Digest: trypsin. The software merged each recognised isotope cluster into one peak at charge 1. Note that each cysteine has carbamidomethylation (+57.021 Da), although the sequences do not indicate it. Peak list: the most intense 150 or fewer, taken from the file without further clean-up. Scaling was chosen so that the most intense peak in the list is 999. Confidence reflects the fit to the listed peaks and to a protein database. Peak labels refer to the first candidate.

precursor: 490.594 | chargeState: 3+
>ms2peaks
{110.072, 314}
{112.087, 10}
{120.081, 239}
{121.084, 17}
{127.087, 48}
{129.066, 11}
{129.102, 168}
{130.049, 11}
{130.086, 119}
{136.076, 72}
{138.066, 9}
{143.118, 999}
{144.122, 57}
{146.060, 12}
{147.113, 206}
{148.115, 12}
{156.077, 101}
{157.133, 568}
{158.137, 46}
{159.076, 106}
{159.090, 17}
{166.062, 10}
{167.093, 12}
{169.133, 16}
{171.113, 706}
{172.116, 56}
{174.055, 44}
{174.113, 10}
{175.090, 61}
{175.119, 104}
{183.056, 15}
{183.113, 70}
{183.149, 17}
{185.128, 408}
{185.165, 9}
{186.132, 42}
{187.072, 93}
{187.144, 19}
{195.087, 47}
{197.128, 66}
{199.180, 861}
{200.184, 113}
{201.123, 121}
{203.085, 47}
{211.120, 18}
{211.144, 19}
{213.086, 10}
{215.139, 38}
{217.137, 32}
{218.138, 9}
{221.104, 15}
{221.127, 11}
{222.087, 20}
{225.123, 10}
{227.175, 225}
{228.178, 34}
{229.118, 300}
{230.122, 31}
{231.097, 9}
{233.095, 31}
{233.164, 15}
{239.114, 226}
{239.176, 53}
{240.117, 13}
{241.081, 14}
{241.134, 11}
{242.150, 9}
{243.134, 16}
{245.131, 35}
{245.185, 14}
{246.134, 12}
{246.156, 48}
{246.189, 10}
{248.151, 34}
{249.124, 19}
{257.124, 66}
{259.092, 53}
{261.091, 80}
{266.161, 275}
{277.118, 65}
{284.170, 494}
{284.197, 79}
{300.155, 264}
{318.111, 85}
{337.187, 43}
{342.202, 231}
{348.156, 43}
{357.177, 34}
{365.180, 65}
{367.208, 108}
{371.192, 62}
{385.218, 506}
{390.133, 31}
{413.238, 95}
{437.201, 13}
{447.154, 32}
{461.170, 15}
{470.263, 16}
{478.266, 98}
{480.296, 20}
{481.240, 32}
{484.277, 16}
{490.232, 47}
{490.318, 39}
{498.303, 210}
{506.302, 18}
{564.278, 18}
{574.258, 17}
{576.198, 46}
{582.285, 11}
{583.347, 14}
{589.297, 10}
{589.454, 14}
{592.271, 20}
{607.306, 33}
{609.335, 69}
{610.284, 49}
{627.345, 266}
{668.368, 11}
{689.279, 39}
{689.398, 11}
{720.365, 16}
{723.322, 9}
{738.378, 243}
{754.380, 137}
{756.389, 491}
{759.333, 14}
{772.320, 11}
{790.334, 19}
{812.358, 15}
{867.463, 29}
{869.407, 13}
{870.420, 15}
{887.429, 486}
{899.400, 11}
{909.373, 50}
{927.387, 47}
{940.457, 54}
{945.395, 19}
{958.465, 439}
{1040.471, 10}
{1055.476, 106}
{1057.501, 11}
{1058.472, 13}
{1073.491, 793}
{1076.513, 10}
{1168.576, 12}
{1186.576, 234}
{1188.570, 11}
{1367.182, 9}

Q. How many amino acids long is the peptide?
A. Residues: 13.

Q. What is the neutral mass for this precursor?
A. It is 1468.760 Da, since (m/z − 1.00728) × 3 gives that value.

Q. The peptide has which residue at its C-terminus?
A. K, lysine.

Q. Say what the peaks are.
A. y(1) at 147.113; y(2) at 284.170; y(3) at 385.218; y(4) at 498.303; y(5) at 627.345; y(6) at 756.389; y(7) at 887.429; y(8) at 958.465; y(9) at 1073.491; y(10) at 1186.576; b(2) at 171.113; b(3) at 284.197; b(6) at 583.347; y(1)-H2O at 129.102; y(1)-NH3 at 130.086; y(2)-H2O at 266.161; y(3)-H2O at 367.208; y(4)-H2O at 480.296; y(5)-H2O at 609.335; y(6)-H2O at 738.378; y(8)-H2O at 940.457; y(9)-H2O at 1055.476; a(2) at 143.118; internal-AL-CO at 157.133; internal-DA-CO at 159.076; internal-AM-CO at 175.090; internal-AL at 185.128; internal-DA at 187.072; internal-IT-CO at 187.144; internal-IT-H2O at 197.128; internal-LL-CO at 199.180; internal-LD-CO at 201.123; internal-AM at 203.085; internal-TH-CO at 211.120; internal-IT at 215.139; internal-TH-H2O at 221.104; internal-EI-H2O at 225.123; internal-LL at 227.175; internal-LD at 229.118; internal-EE-CO at 231.097; internal-ME-CO at 233.095; internal-TH at 239.114; internal-EE-H2O at 241.081; internal-EI at 243.134; internal-EE at 259.092; internal-ME at 261.091; internal-LDA at 300.155; internal-DAM at 318.111; internal-LLD at 342.202; internal-MEE at 390.133; internal-ALLD at 413.238; internal-DAME at 447.154; internal-AMEE at 461.170; internal-EITH at 481.240; immonium H at 110.072; a(2) 13C at 144.122; y(1) 13C at 148.115; internal-AL-CO 13C at 158.137; b(2) 13C at 172.116; internal-AL 13C at 186.132; internal-LL-CO 13C at 200.184; internal-LL 13C at 228.178; internal-LD 13C at 230.122; internal-TH 13C at 240.117

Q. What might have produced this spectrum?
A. VALLDAMEEITHK [99%]

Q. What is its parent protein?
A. E3 ubiquitin-protein ligase MARCHF5 (LOC118270261, A0A9R0ELK3, Spodoptera frugiperda), residues 101 to 113; the same sequence is also encoded elsewhere (other genes: 2).

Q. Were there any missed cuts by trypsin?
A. None present.